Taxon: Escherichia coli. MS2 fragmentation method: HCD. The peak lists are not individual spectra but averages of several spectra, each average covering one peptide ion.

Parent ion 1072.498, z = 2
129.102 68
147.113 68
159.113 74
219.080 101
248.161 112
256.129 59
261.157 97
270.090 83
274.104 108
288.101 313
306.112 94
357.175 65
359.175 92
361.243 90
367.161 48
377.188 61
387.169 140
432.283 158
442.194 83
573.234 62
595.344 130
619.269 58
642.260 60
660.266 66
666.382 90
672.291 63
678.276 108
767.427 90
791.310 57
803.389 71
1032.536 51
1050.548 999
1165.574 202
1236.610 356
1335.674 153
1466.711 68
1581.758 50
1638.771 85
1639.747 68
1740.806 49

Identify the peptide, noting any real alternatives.
  MSSVTGDMVADPGETAYALTK (prob. 0.99)

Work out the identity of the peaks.
y(1)+ at 147.113; y(2)+ at 248.161; y(3)+ at 361.243; y(4)+ at 432.283; y(5)+ at 595.344; y(6)+ at 666.382; y(7)+ at 767.427; y(10)+ at 1050.548; y(11)+ at 1165.574; y(12)+ at 1236.610; y(13)+ at 1335.674; y(14)+ at 1466.711; y(15)+ at 1581.758; y(16)+ at 1638.771; b(2)+ at 219.080; b(3)+ at 306.112; b(7)+ at 678.276; y(1)-H2O+ at 129.102; y(10)-H2O+ at 1032.536; b(3)-H2O+ at 288.101; b(4)-H2O+ at 387.169; b(7)-H2O+ at 660.266; b(8)-H2O+ at 791.310; internal TGD at 274.104; internal PGETAY at 619.269; y(16)+ isotope at 1639.747

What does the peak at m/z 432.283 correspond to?
The identity of the m/z 432.283 peak is y(4)+: the last 4 residues (ALTK), charge 1+.

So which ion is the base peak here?
The annotation at m/z 1050.548 is y(10)+, which stands for the last 10 residues (PGETAYALTK), charge 1+.